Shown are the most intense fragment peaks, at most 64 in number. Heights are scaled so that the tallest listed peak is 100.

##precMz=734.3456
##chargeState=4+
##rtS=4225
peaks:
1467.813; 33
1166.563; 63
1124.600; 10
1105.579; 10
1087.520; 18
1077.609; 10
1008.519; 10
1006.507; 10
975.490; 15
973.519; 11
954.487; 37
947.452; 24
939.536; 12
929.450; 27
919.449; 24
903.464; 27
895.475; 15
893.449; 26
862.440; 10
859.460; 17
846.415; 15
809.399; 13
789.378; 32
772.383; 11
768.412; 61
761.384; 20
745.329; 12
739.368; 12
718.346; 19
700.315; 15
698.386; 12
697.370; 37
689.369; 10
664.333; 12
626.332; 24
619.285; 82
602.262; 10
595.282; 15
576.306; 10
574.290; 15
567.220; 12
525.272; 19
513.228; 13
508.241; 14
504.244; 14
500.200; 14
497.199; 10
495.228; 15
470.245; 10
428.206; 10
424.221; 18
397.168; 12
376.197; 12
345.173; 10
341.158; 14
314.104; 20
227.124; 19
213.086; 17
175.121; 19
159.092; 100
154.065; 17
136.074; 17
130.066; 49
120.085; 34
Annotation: 159.092 W immonium, 175.121 y1, 213.086 int DP, 376.197 y7-NH3(2+), 602.262 b5-NH3, 619.285 b5, 626.332 y5, 697.370 y6, 718.346 b6, 768.412 y7, 789.378 b7, 846.415 b8, 929.450 b9-H2O, 947.452 b9, 954.487 y8, 1166.563 y10
Call: FRAEDVAGTWTGFSQDPDWAATHNVR [good]
Intensity explained: 43%
Organism: Corynebacterium glutamicum
Residues whose order the peaks leave open: F1-D5, W10-D16, P17-D18, T22-V25

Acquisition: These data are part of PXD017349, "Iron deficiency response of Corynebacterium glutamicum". Material from Corynebacterium glutamicum ATCC 13032 was analysed. Digestion protease: trypsin. These spectra were measured on TripleTOF 6600.